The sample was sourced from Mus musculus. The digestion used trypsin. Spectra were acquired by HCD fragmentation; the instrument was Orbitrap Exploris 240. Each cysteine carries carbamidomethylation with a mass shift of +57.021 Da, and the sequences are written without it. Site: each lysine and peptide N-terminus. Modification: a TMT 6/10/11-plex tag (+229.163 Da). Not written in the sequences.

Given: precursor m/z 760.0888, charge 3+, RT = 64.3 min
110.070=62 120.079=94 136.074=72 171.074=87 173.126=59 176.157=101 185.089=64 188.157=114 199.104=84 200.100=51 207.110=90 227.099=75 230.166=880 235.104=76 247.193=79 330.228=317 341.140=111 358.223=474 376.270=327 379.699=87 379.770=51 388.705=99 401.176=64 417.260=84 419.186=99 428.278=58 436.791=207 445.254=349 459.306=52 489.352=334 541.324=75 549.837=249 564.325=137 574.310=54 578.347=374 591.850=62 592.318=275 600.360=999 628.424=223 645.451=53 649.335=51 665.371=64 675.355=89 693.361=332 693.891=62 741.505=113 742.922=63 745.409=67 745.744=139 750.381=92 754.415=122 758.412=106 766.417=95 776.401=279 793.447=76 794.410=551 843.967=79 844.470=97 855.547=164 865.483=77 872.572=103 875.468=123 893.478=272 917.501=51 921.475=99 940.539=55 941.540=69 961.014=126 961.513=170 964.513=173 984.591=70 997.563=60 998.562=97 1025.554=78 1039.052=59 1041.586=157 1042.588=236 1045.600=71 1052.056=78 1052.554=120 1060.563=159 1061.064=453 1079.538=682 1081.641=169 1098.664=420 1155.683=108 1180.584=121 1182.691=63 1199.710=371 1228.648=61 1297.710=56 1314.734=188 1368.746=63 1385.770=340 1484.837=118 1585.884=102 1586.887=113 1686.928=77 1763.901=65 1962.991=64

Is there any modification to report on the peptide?
No, there is none to report.

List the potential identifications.
QSFTTVADTPENLRLK, confident

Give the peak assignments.
y1 +K: 376.27
y2 +L: 489.35
y3 +R: 645.45
y4²⁺ +L: 379.77
y5 +N: 872.57
y5²⁺: 436.79
y7 +PE: 1098.66
y7²⁺: 549.84
y8 +T: 1199.71
y8²⁺: 600.36
y9 +D: 1314.73
y10 +A: 1385.77
y11 +V: 1484.84
y11²⁺: 742.92
y12 +T: 1585.88
y12²⁺: 793.45
y13 +T: 1686.93
y13²⁺: 843.97
y14²⁺ +F: 917.50
y15²⁺ +S: 961.01
b1 +Q: 358.22
b2 +S: 445.25
b3 +F: 592.32
b4 +T: 693.36
b5 +T: 794.41
b6 +V: 893.48
b7 +A: 964.51
b8 +D: 1079.54
b9 +T: 1180.58
y3-NH3: 628.42
y4-NH3: 741.51
y5-NH3: 855.55
y5-NH3²⁺: 428.28
y6-NH3: 984.59
y7-NH3: 1081.64
y7-NH3²⁺: 541.32
y8-NH3: 1182.69
y8-NH3²⁺: 591.85
y9-NH3: 1297.71
y10-NH3: 1368.75
b3-H2O: 574.31
b4-H2O: 675.36
b5-H2O: 776.40
b6-H2O: 875.47
a1: 330.23
a2: 417.26
a3: 564.33
a4: 665.37
a5: 766.42
a6: 865.48
precursor-NH3³⁺: 754.42
TP internal: 199.10
SF-CO internal: 207.11
PE internal: 227.10
SF internal: 235.10
PEN internal: 341.14
immonium F: 120.08
cleaved tag: 230.17
y13²⁺ iso1: 844.47
y15²⁺ iso1: 961.51
y12 iso1: 1586.89

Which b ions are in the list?
b1, b2, b3, b4, b5, b6, b7, b8 and b9.

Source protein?
LIM zinc-binding domain-containing Nebulette (Nebl, Q9DC07), residues 60 to 75.